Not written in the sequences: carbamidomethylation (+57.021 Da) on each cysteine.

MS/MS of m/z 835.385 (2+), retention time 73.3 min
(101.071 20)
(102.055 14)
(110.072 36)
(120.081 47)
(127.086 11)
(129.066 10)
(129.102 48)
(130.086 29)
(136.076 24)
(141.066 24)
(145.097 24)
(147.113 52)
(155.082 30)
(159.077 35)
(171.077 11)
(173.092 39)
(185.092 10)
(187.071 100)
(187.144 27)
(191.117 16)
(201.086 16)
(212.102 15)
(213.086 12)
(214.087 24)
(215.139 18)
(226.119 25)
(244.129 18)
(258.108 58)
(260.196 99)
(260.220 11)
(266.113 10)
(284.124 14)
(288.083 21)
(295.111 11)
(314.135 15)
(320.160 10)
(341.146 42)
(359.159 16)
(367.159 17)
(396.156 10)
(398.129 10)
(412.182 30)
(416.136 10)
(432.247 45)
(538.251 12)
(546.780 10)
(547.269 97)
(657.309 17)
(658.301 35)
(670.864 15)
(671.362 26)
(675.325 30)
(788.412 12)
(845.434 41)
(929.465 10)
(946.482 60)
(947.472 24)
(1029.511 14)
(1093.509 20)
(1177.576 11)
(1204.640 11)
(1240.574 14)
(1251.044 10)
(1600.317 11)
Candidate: GEATAFM(ox)TGIQN(deam)GDLK [secure]
Modified residues: oxidation on M7 and deamidation on N12
Elemental formula: C70H112N18O27S
Theoretical neutral mass: 1668.7665 Da
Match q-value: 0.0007
Neutral mass: 1668.755 Da
Order not shown by the fragments: G1-E2, G13-D14
Fragment ions: 101.071 -> Q immonium, 102.055 -> E immonium, 120.081 -> F immonium, 129.102 -> y1-H2O, 130.086 -> y1-NH3, 145.097 -> int AT-CO, 147.113 -> y1, 155.082 -> int AT-H2O, 159.077 -> a2, 173.092 -> int AT, 187.071 -> b2, 201.086 -> int EA, 226.119 -> int ATA-H2O, 244.129 -> int ATA, 258.108 -> b3, 260.196 -> y2, 288.083 -> int N(deam)GD, 295.111 -> int FM(ox), 320.160 -> int TAF, 341.146 -> b4-H2O, 359.159 -> b4, 396.156 -> int FM(ox)T, 412.182 -> b5-H2O, 432.247 -> y4, 538.251 -> y10-H2O++, 547.269 -> y5, 657.309 -> y6-H2O, 658.301 -> y6-NH3, 675.325 -> y6, 788.412 -> y7, 845.434 -> y8, 929.465 -> y9-NH3, 946.482 -> y9, 1029.511 -> y10-CH4SO, 1093.509 -> y10, 1240.574 -> y11

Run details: Protease used: trypsin. Acquisition details: instrument Q Exactive, fragmentation HCD.